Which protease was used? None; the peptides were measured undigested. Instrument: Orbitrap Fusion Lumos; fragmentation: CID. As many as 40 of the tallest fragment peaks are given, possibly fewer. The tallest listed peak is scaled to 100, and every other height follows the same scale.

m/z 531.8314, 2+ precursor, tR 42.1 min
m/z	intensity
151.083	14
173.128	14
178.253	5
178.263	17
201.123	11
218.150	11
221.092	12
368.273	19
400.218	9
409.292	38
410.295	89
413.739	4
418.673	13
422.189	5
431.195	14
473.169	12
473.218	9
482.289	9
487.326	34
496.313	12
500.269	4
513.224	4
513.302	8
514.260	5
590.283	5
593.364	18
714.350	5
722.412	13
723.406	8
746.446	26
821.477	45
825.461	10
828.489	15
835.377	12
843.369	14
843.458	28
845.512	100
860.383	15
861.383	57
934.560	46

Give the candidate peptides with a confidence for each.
{"KLVEYIVKA": 0.99}

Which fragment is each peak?
| m/z | ion |
|---|---|
| 845.51 | b7 |
| 934.56 | y8 |
| 821.48 | y7 |
| 746.45 | b6 |
| 593.36 | y5 |
| 828.49 | b7-NH3 |
| 722.41 | y6 |
| 201.12 | y2-NH3 |
| 218.15 | y2 |